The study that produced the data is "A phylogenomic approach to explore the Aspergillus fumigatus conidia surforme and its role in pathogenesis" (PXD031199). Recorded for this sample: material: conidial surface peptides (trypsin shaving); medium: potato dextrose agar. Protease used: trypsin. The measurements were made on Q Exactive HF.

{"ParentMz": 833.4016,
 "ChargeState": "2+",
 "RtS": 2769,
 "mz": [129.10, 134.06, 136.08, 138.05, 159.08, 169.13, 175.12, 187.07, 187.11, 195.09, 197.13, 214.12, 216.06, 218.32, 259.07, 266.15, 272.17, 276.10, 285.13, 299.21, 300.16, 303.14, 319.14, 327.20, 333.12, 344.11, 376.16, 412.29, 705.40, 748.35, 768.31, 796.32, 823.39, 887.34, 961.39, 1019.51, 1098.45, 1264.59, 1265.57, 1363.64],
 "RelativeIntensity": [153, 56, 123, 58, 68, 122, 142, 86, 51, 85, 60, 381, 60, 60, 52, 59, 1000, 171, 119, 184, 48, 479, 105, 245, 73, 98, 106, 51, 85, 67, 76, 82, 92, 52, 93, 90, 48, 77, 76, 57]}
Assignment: GGVLIQHGTGDDNVHF - highly likely
Modified residues: none
Chemical formula: C72H108N22O24
Mass error: -1.2 ppm
Matched intensity: 33%
Bonds covered: 6 of 15
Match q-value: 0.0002
Specificity: one end was not made by the enzyme
Peak assignments:
214.12 b3
285.13 y2-18
299.21 a4
303.14 y2
327.20 b4
705.40 b7
961.39 y9
1098.45 y10
1264.59 b13